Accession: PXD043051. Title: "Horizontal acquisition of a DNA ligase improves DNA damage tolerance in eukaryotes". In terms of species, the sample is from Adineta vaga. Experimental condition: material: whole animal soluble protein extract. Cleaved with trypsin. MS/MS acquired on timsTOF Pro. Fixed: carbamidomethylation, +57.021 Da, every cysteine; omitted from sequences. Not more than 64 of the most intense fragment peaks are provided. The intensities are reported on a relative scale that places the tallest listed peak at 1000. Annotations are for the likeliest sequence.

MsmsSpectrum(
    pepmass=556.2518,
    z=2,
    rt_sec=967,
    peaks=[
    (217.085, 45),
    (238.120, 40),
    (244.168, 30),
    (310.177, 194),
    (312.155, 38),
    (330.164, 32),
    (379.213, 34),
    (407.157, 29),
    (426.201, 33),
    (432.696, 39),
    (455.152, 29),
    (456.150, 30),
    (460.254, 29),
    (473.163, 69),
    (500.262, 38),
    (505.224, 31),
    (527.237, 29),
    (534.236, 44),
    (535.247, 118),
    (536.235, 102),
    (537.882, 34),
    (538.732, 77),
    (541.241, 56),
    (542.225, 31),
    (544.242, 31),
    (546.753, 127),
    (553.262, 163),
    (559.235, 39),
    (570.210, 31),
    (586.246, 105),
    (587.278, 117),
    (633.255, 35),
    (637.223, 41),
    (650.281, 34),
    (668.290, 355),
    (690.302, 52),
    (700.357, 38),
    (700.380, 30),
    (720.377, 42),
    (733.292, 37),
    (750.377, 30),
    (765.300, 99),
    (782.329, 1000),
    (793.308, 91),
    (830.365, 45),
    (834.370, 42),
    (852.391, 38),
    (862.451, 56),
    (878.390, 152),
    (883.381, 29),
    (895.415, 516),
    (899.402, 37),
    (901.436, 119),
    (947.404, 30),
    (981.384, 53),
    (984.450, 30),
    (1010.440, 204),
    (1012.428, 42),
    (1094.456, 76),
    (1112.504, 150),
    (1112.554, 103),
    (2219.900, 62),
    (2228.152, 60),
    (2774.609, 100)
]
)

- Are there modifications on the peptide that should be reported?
  No, there is none to report.

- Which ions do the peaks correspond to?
  310.177 (y2) | 553.262 (y4) | 668.290 (y5) | 782.329 (y6) | 895.415 (y7) | 1010.440 (y8) | 217.085 (b2) | 330.164 (b3) | 559.235 (b5) | 535.247 (y4-H2O) | 536.235 (y4-NH3) | 650.281 (y5-H2O) | 765.300 (y6-NH3) | 878.390 (y7-NH3) | 312.155 (b3-H2O) | 426.201 (b4-H2O) | 407.157 (QDY internal) | 473.163 (NDQD internal)

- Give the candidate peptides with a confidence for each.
  TDLNDQDYK - 0.99

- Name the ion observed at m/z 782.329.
  The ion y6 gives the peak at m/z 782.329; it corresponds to the last 6 residues (NDQDYK), charge 1+.